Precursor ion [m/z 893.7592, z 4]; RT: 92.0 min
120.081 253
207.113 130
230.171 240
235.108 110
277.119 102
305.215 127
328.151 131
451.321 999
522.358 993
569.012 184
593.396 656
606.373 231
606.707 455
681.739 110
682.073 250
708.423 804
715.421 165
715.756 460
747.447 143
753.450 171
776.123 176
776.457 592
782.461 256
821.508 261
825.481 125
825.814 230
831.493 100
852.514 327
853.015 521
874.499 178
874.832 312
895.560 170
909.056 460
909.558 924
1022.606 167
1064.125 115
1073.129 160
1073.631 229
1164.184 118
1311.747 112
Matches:
1. (tmtpro)-FK(tmtpro)K(tmtpro)EEEIPETISFEMLDAAK(tmtpro) | 0.90
PTMs: a TMTpro tag on the N-terminus, a TMTpro tag on K2, a TMTpro tag on K3 and a TMTpro tag on K20
Calculated mass: 3571.0001 Da
Error: +2.1 ppm
Intensity explained: 65%
Organism: Mus musculus
Order not fixed by the main ion series: F1-E6, P8-E9, I11-M15
Fragment matches:
* 451.32 = y1
* 522.36 = y2
* 909.56 = b7^2+ 13C
* 708.42 = y4
* 593.40 = y3
* 853.02 = b6^2+ 13C
* 909.06 = b7^2+
* 606.71 = b7^3+ 13C
* 852.51 = b6^2+
* 821.51 = y5
* 120.08 = imm(F)
* 682.07 = b9^3+ 13C
* 606.37 = b7^3+
* 715.42 = b10^3+
* 328.15 = internal-PET
* 207.11 = internal-SF-CO
* 305.22 = tag ion
* 681.74 = b9^3+
* 235.11 = internal-SF
* 277.12 = internal-FE

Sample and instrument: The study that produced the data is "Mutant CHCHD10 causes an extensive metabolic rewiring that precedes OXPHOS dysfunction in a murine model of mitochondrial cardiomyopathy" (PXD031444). Sample source (organism): Mus musculus. The sample: material: heart. Proteins were cut into peptides with trypsin. Instrument: Orbitrap Fusion Lumos, HCD.